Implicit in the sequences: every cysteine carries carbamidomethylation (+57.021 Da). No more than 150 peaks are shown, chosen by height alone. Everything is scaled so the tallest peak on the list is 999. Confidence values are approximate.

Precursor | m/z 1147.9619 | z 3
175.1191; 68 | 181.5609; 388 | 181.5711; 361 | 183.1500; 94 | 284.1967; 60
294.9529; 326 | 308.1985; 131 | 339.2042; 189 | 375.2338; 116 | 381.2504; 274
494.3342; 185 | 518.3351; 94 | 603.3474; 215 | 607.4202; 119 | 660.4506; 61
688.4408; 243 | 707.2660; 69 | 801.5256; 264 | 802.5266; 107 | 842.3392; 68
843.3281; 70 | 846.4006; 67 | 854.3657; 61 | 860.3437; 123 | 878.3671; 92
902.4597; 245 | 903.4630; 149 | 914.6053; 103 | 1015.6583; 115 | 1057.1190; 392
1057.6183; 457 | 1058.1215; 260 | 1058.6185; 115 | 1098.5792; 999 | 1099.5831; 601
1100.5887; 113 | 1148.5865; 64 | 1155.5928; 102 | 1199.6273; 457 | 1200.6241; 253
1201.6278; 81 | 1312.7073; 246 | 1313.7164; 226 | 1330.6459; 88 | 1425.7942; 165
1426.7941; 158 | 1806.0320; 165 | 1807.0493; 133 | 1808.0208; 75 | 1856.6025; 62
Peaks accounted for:
175.12,y1
375.23,y3
603.35,y5
902.46,y8
1098.58,y10
1199.63,y11
1312.71,y12
1425.79,y13
1806.03,y16
1057.12,y19^2+
860.34,b7-H2O
284.20,LK[Acetyl] internal
308.20,IPP internal
339.20,PLQ internal
381.25,K[Acetyl]PL internal
494.33,LPLK[Acetyl] internal
518.34,PPLPL internal
607.42,PLK[Acetyl]LL internal
688.44,PPLPLK[Acetyl] internal
903.46,y8 iso1
1057.62,y19^2+ iso1
1058.12,y19^2+ iso2
1058.62,y19^2+ iso3
1099.58,y10 iso1
1100.59,y10 iso2
1200.62,y11 iso1
1201.63,y11 iso2
1313.72,y12 iso1
1426.79,y13 iso1
1807.05,y16 iso1
Shortlist:
* QM[Oxidation]EESSK[Acetyl]PLQIPPLPLK[Acetyl]LLTPVPSDIDISR [uncertain, 40%]
* anything else [uncertain, 60%]
Observed mass: 3440.864 Da

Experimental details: The material is from Saccharomyces cerevisiae. Experimental condition: material: cells; medium: medium lacking leucine and uracil. The proteins underwent trypsin digestion. Precursors were fragmented using HCD; instrument: Orbitrap Eclipse.